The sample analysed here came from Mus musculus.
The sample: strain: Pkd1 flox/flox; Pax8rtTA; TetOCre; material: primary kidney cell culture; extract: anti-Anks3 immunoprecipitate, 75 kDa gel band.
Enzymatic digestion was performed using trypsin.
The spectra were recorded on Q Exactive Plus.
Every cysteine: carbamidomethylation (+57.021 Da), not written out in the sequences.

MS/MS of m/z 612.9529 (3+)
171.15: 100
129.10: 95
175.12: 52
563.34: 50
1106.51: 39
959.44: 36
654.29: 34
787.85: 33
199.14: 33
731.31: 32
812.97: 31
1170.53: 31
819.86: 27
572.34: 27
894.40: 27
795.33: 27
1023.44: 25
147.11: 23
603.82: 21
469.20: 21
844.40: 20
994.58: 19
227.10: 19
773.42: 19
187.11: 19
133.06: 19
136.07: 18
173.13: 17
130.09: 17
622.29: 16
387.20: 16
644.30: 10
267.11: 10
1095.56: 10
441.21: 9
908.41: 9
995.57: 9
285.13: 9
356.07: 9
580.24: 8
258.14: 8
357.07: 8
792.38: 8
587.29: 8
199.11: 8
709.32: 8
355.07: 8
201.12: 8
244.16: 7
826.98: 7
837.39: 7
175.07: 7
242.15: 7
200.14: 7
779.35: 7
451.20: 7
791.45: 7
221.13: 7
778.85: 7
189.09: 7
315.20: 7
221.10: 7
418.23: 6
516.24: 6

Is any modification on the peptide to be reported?
Yes, the following: oxidation on M13.

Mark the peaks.
y1 175.12, y3 451.20, y4 580.24, y6 795.33, y7 908.41, y8 1023.44, y10^2 654.29, y13^2 819.86, b2 199.14, y3-CH4SO 387.20, y4-CH4SO 516.24, y5-CH4SO 644.30, y8-CH4SO 959.44, y9-CH4SO 1106.51, y10-CH4SO^2 622.29, y13-CH4SO^2 787.85, a2 171.15, internal TTEH 469.20

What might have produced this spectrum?
VVTTEHFDLSQEM(ox)ER
Probability: 0.99

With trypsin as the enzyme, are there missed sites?
No.